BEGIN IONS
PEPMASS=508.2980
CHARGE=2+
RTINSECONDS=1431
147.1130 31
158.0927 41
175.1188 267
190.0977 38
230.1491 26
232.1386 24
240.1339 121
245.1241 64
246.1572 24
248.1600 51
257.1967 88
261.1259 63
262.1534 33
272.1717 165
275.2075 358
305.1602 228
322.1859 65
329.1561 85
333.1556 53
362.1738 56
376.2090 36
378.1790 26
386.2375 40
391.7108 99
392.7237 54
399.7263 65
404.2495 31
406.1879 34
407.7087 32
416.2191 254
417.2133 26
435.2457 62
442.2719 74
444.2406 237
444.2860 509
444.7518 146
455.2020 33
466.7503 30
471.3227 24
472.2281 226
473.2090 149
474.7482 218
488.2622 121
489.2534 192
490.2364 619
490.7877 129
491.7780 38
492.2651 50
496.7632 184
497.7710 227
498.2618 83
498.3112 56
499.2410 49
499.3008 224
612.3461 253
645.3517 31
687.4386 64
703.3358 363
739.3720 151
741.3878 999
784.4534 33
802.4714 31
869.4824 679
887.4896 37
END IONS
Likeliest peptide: GRN(deam)AVIEKK
ID confidence: 95%
Competing matches: none
Intensity explained: 31%
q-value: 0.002
Peak identities: {"147.1130": "y1+", "275.2075": "y2+", "404.2495": "y3+", "687.4386": "y6+", "802.4714": "y7+", "329.1561": "b3+", "612.3461": "b6+", "741.3878": "b7+", "869.4824": "b8+", "435.2457": "b8++", "257.1967": "y2-H2O+", "386.2375": "y3-H2O+", "784.4534": "y7-H2O+"}

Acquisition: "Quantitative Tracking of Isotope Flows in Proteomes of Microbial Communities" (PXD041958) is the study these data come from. Conditions of this sample: organism: acid mine drainage microbial community; material: biofilm; time: time point 0; setting: laboratory bioreactor, 40 °C, aerobic. The proteins underwent trypsin digestion. Recorded with CID fragmentation (instrument: LTQ Orbitrap Velos).